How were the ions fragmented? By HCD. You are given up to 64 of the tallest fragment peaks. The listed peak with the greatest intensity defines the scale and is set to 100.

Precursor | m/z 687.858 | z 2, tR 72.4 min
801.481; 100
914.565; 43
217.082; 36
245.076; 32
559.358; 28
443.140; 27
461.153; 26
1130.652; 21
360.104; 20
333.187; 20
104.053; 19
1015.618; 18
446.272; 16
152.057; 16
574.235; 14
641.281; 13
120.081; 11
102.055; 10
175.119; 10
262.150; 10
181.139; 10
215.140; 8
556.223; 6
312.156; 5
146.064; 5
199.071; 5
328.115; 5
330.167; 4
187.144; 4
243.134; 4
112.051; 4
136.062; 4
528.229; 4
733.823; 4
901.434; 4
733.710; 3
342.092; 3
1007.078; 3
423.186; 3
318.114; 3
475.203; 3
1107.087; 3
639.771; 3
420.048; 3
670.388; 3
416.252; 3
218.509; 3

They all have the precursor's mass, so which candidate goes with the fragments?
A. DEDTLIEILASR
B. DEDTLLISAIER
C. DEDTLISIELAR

A: DEDTLIEILASR. Tally of matched b and y ions: 13 for A, 9 for B and 9 for C.

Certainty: firm
What each peak is: immonium E 102.055 | y1 175.119 | int TL-CO 187.144 | int TL 215.140 | a2 217.082 | int IE 243.134 | b2 245.076 | y2 262.150 | int DTL-H2O 312.156 | int DTL 330.167 | y3 333.187 | b3-H2O 342.092 | b3 360.104 | b4-H2O 443.140 | y4 446.272 | b4 461.153 | b5-H2O 556.223 | y5 559.358 | b5 574.235 | y6-H2O 670.388 | y7 801.481 | y8 914.565 | y9 1015.618 | y10 1130.652